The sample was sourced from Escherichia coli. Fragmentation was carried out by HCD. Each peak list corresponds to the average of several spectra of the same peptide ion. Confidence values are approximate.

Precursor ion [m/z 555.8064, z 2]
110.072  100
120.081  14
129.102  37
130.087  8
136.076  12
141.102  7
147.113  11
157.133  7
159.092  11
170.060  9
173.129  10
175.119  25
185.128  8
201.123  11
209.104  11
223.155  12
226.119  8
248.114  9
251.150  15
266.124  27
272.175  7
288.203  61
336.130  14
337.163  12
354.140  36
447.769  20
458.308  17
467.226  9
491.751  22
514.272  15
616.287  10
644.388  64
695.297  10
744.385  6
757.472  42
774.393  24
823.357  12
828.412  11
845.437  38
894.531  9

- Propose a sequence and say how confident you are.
  SEHLWIVAR (prob. 99%)

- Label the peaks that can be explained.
  y1 = 175.119, y4 = 458.308, y5 = 644.388, y6 = 757.472, y7 = 894.531, y7^2+ = 447.769, b3 = 354.140, b4 = 467.226, b3-H2O = 336.130, int HL-CO = 223.155, int HL = 251.150, immonium H = 110.072, immonium W = 159.092

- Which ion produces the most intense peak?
  Ion immonium H is the peak at m/z 110.072: the immonium ion of histidine.

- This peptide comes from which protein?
  Protease 2 (ptrB, P24555), residues 416 to 424.